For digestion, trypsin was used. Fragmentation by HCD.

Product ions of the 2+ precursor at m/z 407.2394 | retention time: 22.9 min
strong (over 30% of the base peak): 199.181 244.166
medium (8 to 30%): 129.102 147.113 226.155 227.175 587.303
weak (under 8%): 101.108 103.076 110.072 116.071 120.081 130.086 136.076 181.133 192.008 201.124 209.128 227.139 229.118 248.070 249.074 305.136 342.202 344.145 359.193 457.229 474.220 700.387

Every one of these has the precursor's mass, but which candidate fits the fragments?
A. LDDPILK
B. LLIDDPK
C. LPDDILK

It's B: LLIDDPK. The b and y ions that match come to 4 for A, 7 for B and 2 for C.

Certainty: 0.99
Assigned peaks: 101.11: K immonium, 129.10: y1-H2O, 130.09: y1-NH3, 147.11: y1, 199.18: a2, 201.12: int ID-CO, 226.16: y2-H2O, 227.14: y2-NH3, 227.18: b2, 229.12: int ID, 244.17: y2, 342.20: int LID, 344.15: int IDD, 359.19: y3, 457.23: int LIDD, 474.22: y4, 587.30: y5, 700.39: y6